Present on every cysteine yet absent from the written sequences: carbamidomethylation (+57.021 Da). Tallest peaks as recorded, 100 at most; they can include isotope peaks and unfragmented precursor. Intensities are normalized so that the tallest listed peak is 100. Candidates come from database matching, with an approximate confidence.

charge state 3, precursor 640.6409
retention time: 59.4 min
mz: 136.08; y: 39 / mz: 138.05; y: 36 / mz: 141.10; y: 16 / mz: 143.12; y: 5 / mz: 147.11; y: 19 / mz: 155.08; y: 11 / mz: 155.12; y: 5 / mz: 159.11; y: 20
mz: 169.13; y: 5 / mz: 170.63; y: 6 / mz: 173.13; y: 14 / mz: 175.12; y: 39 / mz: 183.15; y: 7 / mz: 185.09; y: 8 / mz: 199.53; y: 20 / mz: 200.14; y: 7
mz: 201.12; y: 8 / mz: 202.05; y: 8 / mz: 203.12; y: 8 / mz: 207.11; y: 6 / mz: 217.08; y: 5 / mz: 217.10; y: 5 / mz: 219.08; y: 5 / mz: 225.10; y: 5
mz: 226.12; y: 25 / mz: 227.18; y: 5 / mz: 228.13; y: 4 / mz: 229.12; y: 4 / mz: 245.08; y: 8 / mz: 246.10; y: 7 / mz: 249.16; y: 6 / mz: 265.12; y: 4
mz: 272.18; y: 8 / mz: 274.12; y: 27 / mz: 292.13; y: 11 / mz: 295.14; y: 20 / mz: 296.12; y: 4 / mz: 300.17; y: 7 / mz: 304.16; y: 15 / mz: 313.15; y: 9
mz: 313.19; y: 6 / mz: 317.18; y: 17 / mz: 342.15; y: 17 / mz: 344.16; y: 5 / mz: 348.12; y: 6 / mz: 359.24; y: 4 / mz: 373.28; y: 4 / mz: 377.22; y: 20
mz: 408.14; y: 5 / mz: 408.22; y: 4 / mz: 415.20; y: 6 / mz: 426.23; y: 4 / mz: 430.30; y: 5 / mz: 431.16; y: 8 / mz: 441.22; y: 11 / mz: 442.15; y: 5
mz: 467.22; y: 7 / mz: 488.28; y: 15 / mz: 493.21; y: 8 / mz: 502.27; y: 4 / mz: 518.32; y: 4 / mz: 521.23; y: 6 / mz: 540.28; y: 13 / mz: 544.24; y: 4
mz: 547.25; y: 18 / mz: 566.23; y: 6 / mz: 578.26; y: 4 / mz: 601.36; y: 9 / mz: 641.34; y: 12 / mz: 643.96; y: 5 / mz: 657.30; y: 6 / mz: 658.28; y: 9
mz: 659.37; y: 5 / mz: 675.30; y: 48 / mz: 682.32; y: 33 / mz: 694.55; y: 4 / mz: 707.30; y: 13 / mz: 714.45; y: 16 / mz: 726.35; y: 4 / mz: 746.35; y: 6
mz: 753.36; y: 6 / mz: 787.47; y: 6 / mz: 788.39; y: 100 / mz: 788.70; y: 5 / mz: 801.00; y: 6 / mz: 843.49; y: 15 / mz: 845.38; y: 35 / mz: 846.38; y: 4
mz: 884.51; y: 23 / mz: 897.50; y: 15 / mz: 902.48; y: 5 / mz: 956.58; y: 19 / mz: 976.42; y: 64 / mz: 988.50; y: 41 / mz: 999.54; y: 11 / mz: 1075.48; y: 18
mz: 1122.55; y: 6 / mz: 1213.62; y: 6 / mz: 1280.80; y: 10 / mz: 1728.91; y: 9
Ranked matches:
1) IWDEYPQSILQNEER, probability 0.99
Molecular formula: C85H126N22O29 | Monoisotopic mass: 1918.9061 Da | Protein's organism: Schistosoma mansoni
Marked peaks: 788.39 -> y6; 675.30 -> y5; 988.50 -> y8; 136.08 -> imm Y; 175.12 -> y1; 295.14 -> PQS-H2O internal; 547.25 -> y4; 304.16 -> y2; 707.30 -> b5; 658.28 -> y5-NH3; 313.15 -> PQS internal; 272.18 -> a2; 431.16 -> WDE internal; 300.17 -> b2; 657.30 -> y5-H2O; 415.20 -> b3; 1213.62 -> y10; 753.36 -> y12++; 408.14 -> DEY internal; 265.12 -> y4-H2O++; 426.23 -> PQSI internal; 544.24 -> b4

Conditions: The sample originates from Schistosoma mansoni. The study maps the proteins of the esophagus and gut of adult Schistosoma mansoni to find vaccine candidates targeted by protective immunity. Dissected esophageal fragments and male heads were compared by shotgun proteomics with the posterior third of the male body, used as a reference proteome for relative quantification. Digested with trypsin.